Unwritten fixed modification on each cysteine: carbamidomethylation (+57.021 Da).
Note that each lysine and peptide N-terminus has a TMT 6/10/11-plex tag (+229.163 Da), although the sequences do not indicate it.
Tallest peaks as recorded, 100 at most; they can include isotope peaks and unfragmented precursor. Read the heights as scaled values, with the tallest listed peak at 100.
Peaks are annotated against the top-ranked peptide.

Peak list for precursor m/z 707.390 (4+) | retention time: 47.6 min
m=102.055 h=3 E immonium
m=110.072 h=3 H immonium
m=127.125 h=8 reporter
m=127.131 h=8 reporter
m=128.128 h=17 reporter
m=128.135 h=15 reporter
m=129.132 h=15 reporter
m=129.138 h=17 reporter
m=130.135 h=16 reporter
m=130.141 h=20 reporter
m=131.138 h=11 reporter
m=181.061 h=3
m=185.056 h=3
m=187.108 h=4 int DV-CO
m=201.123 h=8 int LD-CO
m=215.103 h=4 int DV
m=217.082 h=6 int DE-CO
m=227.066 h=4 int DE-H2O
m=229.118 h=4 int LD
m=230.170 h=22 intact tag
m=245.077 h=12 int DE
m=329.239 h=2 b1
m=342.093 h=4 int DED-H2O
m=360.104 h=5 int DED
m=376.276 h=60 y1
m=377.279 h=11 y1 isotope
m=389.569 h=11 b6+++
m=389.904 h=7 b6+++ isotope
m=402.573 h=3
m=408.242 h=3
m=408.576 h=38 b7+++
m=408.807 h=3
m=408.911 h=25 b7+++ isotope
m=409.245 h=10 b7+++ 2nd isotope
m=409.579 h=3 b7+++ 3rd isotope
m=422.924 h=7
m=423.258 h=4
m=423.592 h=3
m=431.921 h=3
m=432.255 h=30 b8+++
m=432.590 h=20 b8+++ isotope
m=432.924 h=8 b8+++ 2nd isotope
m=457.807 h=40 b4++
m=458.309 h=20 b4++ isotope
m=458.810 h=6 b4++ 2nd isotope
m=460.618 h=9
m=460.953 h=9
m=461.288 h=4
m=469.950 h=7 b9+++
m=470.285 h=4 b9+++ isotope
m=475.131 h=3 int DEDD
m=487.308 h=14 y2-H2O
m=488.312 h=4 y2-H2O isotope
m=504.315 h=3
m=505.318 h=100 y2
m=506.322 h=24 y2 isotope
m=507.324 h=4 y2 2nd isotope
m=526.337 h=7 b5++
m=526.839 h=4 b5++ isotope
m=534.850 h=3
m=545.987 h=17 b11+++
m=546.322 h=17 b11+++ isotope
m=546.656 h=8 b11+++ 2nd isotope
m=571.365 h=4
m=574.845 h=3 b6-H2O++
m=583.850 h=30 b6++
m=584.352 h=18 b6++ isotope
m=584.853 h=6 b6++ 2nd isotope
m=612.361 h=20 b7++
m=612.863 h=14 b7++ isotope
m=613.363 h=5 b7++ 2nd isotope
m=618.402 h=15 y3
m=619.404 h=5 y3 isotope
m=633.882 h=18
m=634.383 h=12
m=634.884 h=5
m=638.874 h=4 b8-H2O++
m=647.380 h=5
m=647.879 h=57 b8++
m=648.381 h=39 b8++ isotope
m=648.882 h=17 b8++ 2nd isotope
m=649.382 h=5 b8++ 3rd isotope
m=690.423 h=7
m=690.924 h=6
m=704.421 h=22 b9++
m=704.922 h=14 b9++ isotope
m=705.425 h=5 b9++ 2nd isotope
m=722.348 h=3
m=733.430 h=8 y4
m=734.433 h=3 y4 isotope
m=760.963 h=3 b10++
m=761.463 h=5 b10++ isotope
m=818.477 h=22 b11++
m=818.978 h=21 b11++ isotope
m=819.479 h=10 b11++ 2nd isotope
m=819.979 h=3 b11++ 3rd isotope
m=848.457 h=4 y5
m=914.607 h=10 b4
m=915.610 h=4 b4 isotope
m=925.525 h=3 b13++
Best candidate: VKLDHDGAILDVDEDDIEK - 0.99
Mods: only the fixed ones
Chemical formula: C115[13C]12H207N26[15N]3O42
Calculated monoisotopic mass: 2825.5267 Da
Intensity explained: 90%
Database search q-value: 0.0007
From protein: Unconventional myosin-XVIIIa (Myo18a, Q9JMH9)
Residues: 380-398
Observed mass: 2825.531 Da
Order taken from the database: K2-D4, V12-D13

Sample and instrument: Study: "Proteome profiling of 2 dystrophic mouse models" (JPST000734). Biological source: Mus musculus. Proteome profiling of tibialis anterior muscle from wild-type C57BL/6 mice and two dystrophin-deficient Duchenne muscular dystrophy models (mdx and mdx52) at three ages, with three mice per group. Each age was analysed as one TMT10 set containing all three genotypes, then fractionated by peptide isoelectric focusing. Conditions of this sample: strain: C57BL/6 background; material: tibialis anterior muscle; health: mixed: healthy and Duchenne muscular dystrophy models; time: 16 weeks of age; multiplexed genotypes: wild type, mdx, mdx52 (3 mice each); fraction: IEF fraction 20. Proteins were digested with trypsin. The peptide ions were fragmented by HCD; the mass spectrometer was Q Exactive.